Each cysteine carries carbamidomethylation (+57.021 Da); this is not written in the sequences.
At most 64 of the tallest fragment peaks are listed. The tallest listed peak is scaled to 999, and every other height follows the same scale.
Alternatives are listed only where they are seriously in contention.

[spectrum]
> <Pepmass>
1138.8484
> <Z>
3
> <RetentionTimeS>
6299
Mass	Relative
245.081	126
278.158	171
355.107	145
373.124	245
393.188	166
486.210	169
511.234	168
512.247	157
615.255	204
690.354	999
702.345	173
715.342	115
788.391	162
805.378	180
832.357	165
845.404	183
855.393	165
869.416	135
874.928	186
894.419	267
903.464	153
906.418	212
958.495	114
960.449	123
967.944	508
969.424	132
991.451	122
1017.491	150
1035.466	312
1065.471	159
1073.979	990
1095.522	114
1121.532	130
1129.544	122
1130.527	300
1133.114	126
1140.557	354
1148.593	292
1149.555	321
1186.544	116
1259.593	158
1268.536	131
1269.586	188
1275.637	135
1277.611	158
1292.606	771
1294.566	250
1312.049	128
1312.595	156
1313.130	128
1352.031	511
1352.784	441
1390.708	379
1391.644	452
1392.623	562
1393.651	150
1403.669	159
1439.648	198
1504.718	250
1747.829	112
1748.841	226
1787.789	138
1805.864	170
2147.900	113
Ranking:
* QTCLECSFEIPDFPNHFPTYVHCSLCR, probable, 90%
Chemical formula: C149H216N40O45S4; Calculated mass: 3413.4726 Da; Precursor error: +14.9 ppm; Share of listed intensity explained: 31%; Bond coverage: 7 of 26; Source protein: Pogo transposable element with ZNF domain (POGZ, Q7Z3K3); Observed mass: 3413.523 Da; Order taken from the database: Q1-E9, P11-D12, P14-H16, P18-V21, H22-R27
Fragment matches:
373.124: b3-NH3
486.210: b4-NH3
615.255: b5-NH3
832.357: y6
894.419: y14^2+
967.944: y15^2+
1065.471: y17-NH3^2+
1073.979: y17^2+
1121.532: y18-H2O^2+
1130.527: y18^2+
1186.544: y19-NH3^2+
1259.593: y20-H2O^2+
1268.536: b10
1292.606: y10
1439.648: y11
1787.789: y14

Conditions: The biological source of the sample is Homo sapiens. Sample conditions: strain: HK-2; material: cells. Protease used: trypsin. Fragmentation: HCD; instrument: Q Exactive.